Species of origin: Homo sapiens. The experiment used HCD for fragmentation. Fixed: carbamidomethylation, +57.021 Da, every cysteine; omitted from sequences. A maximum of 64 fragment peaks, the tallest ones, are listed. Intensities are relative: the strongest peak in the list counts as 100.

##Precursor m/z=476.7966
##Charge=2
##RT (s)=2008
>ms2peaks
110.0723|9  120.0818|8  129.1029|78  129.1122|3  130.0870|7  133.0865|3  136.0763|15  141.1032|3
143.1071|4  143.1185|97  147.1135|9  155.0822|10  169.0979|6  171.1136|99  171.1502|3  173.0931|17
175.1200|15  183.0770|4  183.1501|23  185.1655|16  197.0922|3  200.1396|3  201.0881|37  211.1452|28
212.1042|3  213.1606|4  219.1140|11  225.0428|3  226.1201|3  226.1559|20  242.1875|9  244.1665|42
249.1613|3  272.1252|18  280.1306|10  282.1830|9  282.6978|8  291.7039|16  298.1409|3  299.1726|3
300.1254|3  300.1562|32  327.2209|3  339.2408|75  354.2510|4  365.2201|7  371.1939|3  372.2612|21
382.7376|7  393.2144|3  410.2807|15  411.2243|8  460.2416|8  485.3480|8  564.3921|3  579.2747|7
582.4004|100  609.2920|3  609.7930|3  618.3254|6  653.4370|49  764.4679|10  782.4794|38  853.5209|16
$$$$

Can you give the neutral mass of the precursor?
951.579 Da, found by subtracting 1.00728 from the m/z and multiplying the difference by 2.

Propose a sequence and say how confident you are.
VAQ(deam)APLKPK, confident, 99%

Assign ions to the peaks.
{"582.4004": "y5", "171.1136": "b2", "143.1185": "a2", "129.1029": "y1-H2O", "339.2408": "PLK internal", "653.4370": "y6", "244.1665": "y2", "782.4794": "y7", "201.0881": "AQ(deam) internal", "300.1562": "b3", "211.1452": "PL internal", "183.1501": "PL-CO internal", "372.2612": "y3", "226.1559": "y2-H2O", "272.1252": "AQ(deam)A internal", "173.0931": "AQ(deam)-CO internal", "291.7039": "y5++", "853.5209": "y8", "410.2807": "APLK internal", "242.1875": "LK internal", "282.1830": "APL internal", "147.1135": "y1", "411.2243": "Q(deam)APL internal", "485.3480": "y4", "130.0870": "y1-NH3", "169.0979": "AP internal", "354.2510": "y3-H2O", "141.1032": "AP-CO internal", "298.1409": "Q(deam)AP internal", "327.2209": "y6++", "371.1939": "b4"}

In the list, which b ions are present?
b2, b3 and b4.

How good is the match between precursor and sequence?
The calculated m/z equals 476.7949; accordingly, the error equals +3.5 ppm.

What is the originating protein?
Metastasis-associated protein MTA2 (MTA2, O94776), residues 525 to 533.

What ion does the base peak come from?
m/z: 582.4004 | Ion: y5 | Description: the last 5 residues (PLKPK), charge 1+